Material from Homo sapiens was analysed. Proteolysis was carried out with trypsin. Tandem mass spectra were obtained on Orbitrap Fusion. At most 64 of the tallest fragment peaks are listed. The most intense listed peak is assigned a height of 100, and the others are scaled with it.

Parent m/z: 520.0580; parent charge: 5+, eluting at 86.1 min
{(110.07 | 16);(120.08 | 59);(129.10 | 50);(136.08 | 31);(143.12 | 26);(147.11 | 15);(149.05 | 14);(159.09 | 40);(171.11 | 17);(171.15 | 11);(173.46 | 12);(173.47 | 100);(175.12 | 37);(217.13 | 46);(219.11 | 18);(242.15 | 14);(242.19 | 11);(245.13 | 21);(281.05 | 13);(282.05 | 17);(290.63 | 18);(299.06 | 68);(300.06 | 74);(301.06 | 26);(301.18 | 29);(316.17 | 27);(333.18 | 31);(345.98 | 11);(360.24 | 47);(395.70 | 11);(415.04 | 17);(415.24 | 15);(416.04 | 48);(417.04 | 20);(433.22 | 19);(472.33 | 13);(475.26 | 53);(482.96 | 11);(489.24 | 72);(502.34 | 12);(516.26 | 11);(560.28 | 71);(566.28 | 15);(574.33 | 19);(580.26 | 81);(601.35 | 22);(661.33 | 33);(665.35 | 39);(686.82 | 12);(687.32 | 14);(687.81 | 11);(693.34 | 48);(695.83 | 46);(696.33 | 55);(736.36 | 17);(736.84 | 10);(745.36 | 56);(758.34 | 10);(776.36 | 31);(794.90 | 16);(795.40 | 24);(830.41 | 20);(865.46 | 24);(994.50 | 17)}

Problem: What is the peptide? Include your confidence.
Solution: FREM(+15.99)IPFAVVGSDHEYQVN(+0.98)GKR (confident)

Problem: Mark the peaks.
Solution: 175.12 y1, 360.24 y3, 475.26 y4, 159.09 y4 3+, 574.33 y5, 865.46 y7, 994.50 y8, 566.28 y9 2+, 695.83 y12 2+, 745.36 y13 2+, 794.90 y14 2+, 830.41 y15 2+, 433.22 b3, 580.26 b4, 290.63 b4 2+, 693.34 b5, 395.70 b6 2+, 489.24 y8-NH3 2+, 686.82 y12-H2O 2+, 687.32 y12-NH3 2+, 736.36 y13-H2O 2+, 736.84 y13-NH3 2+, 516.26 b4-CH4SO, 665.35 a5, 143.12 internal-AV-CO, 171.11 internal-AV, 217.13 internal-PF-CO, 219.11 internal-FA, 245.13 internal-PF, 316.17 internal-PFA, 415.24 internal-PFAV, 110.07 immonium H, 120.08 immonium F, 136.08 immonium Y, 696.33 y12 2+ M+1, 795.40 y14 2+ M+1

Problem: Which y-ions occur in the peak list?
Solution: y1, y3, y4, y5, y7, y8, y9, y12, y13, y14 and y15.